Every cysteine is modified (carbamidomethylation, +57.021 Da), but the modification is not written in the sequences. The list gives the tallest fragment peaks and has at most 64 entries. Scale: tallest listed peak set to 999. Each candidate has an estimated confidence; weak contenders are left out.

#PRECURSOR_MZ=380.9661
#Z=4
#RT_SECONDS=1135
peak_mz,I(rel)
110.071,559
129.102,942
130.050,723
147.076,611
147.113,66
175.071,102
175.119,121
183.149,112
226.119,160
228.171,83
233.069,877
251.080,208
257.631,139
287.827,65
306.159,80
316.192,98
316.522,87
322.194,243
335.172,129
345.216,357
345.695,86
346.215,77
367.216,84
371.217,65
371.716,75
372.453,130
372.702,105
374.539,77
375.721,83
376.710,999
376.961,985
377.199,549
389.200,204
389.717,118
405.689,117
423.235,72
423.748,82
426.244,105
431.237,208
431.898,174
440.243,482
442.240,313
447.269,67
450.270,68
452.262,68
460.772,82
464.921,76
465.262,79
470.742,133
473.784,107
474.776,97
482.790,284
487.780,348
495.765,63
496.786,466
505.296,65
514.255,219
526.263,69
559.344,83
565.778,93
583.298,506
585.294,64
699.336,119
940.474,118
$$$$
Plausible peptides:
* KVKPQLQNAHAMR - very strong, 99%
PTMs: none
Molecular formula: C65H113N23O17S
Calculated mass: 1519.8406 Da
Precursor mass error: -3.4 ppm
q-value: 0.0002
Organism: Homo sapiens
Residues whose order the peaks leave open: P4-Q5, L6-Q7
Assigned peaks: 175.119 (y1), 306.159 (y2), 377.199 (y3), 514.255 (y4), 257.631 (y4++), 585.294 (y5), 699.336 (y6), 940.474 (y8), 470.742 (y8++), 583.298 (y10++), 389.200 (y10+++), 431.898 (y11+++), 464.921 (y12+++), 228.171 (b2), 405.689 (y7-NH3++), 526.263 (y9-NH3++), 376.710 (parent-NH3++++), 110.071 (immonium H), 376.961 (parent-NH3++++ iso1)

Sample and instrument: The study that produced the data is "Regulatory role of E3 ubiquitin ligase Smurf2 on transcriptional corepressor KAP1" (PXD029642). The sample analysed here came from Homo sapiens. Experimental condition: strain: HEK293T; material: cells; genotype: FLAG-KAP1 overexpression. Proteins were cut into peptides with trypsin. Spectra were acquired by HCD fragmentation; the instrument was Q Exactive.